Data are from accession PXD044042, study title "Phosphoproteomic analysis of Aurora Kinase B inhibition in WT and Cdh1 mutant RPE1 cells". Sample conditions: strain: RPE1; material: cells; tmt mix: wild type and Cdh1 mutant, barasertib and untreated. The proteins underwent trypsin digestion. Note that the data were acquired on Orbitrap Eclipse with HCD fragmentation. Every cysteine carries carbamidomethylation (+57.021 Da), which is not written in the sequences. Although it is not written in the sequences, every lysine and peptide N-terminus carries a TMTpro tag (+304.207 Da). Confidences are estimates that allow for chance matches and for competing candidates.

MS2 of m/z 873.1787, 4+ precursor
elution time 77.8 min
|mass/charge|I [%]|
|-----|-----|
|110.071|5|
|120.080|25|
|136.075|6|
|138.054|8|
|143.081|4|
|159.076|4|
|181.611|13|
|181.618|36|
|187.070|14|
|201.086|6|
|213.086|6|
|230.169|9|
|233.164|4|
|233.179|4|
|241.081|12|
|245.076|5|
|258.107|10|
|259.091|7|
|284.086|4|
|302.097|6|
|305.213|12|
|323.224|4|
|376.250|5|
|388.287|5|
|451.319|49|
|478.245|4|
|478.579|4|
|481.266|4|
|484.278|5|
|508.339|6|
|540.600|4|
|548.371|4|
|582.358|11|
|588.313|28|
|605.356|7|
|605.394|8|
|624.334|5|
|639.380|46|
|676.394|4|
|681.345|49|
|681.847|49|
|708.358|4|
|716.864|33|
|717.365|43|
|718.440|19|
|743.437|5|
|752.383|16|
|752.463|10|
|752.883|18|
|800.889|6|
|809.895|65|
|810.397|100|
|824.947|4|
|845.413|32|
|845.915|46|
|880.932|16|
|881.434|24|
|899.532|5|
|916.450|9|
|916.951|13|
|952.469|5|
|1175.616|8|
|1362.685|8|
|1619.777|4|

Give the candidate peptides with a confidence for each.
{"LREEEVDADAADAAAAEEEDGEFLGMK": "near certain, 99%"}

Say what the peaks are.
810.397 [b12^2+ iso1] | 809.895 [b12^2+] | 681.847 [b9^2+ iso1] | 451.319 [y1] | 681.345 [b9^2+] | 639.380 [y3] | 845.915 [b13^2+ iso1] | 717.365 [b10^2+ iso1] | 716.864 [b10^2+] | 845.413 [b13^2+] | 588.313 [b7^2+] | 120.080 [imm. F] | 881.434 [b14^2+ iso1] | 752.883 [b11^2+ iso1] | 752.383 [b11^2+] | 880.932 [b14^2+] | 187.070 [DA internal] | 916.951 [b15^2+ iso1] | 305.213 [intact tag] | 241.081 [EE-18 internal] | 582.358 [y2] | 258.107 [ADA internal] | 752.463 [y4] | 916.450 [b15^2+] | 1175.616 [b7] | 259.091 [EE internal] | 800.889 [b12-18^2+] | 302.097 [DAD internal] | 201.086 [AE internal] | 899.532 [y5] | 245.076 [ED internal] | 159.076 [DA-28 internal] | 143.081 [AA internal] | 481.266 [b5^2+]

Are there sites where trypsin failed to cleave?
1: after R2.